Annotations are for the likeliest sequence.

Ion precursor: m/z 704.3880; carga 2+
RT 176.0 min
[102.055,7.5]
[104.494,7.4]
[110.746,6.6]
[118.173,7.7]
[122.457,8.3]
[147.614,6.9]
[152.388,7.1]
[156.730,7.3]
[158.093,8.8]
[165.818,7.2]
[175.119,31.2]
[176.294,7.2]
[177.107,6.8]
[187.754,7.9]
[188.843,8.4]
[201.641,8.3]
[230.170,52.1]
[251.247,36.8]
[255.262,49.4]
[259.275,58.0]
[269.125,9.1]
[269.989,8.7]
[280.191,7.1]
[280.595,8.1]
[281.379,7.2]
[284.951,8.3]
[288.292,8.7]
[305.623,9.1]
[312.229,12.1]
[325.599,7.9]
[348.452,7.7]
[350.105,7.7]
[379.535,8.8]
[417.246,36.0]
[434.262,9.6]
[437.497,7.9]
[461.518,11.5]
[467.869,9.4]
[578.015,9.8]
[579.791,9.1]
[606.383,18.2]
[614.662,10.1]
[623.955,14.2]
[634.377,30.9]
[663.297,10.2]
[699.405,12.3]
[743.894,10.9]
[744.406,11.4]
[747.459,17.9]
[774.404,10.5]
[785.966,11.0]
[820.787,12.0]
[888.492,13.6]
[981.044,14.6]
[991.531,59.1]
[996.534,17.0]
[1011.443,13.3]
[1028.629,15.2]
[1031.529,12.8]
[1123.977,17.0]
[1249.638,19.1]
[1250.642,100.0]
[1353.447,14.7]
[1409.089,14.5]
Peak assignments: 175.119 is y1, 417.246 is y3, 774.404 is y6, 1031.529 is y9, 434.262 is b2, 634.377 is b4, 747.459 is b5, 991.531 is b7, 158.093 is y1-NH3, 606.383 is a4, 102.055 is immonium E, 230.170 is whole tag
Proposed sequence: (tmt)-FGSLLEDIER
Assignment confidence: 98%
Lower-ranked matches: nothing close
Modified residues: a TMT 6/10/11-plex tag on the N-terminus; Formula: C60[13C]4H103N14[15N]O20; Protein match: Dynein heavy chain, axonemal (MGAL_10B089675, A0A8B6FDU3); Residues: 615-624; Protein's organism: Mytilus galloprovincialis; Order taken from the database: S3-L4, E6-D7, I8-E9

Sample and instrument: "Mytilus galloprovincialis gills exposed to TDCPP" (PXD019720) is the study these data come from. Species: Mytilus galloprovincialis. Sample conditions: run type: fraction series; material: gills; mixed conditions: control, solvent control (acetone) and TDCPP 10 µg/L at 7 and 28 days; extract: high pH reversed-phase peptide fraction; fraction: fraction 4. The peptides result from digestion with trypsin. Instrument = LTQ Orbitrap Elite.